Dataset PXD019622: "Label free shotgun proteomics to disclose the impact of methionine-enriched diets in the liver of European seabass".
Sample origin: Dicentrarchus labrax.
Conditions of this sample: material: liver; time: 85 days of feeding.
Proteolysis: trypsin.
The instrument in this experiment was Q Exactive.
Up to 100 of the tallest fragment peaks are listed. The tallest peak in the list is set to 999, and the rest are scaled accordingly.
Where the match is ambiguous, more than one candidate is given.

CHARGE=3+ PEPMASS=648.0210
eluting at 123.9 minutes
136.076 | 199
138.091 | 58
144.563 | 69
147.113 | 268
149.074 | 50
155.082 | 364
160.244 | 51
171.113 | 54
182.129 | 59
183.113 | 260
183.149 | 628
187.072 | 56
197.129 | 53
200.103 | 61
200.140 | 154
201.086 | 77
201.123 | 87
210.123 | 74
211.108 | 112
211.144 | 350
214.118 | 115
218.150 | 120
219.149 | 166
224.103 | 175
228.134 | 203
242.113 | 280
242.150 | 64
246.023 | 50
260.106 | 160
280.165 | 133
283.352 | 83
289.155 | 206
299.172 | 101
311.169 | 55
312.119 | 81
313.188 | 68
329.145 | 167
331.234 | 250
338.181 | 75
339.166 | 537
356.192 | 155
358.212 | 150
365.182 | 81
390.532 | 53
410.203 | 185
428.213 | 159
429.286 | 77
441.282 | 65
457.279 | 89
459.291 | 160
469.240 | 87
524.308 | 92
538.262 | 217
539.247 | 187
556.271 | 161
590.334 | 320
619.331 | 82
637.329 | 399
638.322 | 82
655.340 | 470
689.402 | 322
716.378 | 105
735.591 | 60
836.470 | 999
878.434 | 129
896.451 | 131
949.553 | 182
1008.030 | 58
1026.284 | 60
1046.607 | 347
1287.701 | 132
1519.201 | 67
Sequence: QVQAEVPGSPIFVMQLAK
Estimated probability: 99%
Lower-ranked matches: -
Modified residues: none
Formula: C88H144N22O25S
Calculated mass: 1941.0394 Da
Precursor error: +0.9 ppm
Protein: acetyl-CoA carboxylase (acaca, A0A8C4HG19)
Neutral mass: 1941.041 Da
Peak assignments: 147.11 -> y1 +K, 218.15 -> y2 +A, 331.23 -> y3 +L, 459.29 -> y4 +Q, 590.33 -> y5 +M, 689.40 -> y6 +V, 836.47 -> y7 +F, 949.55 -> y8 +I, 1046.61 -> y9 +P, 228.13 -> b2 +QV, 356.19 -> b3 +Q, 556.27 -> b5 +AE, 655.34 -> b6 +V, 896.45 -> b9 +PGS, 201.12 -> y2-NH3, 441.28 -> y4-H2O, 210.12 -> b2-H2O, 211.11 -> b2-NH3, 338.18 -> b3-H2O, 339.17 -> b3-NH3, 410.20 -> b4-NH3, 538.26 -> b5-H2O, 539.25 -> b5-NH3, 637.33 -> b6-H2O, 878.43 -> b9-H2O, 200.14 -> a2, 155.08 -> internal PG, 183.15 -> internal PI-CO, 197.13 -> internal VP, 200.10 -> internal QA, 201.09 -> internal AE, 211.14 -> internal PI, 224.10 -> internal PGS-H2O, 242.11 -> internal PGS, 242.15 -> internal QL, 260.11 -> internal MQ, 299.17 -> internal VQA, 313.19 -> internal QLA, 329.15 -> internal QAE, 358.21 -> internal PIF, 428.21 -> internal VQAE, 457.28 -> internal PIFV, 716.38 -> internal PIFVMQ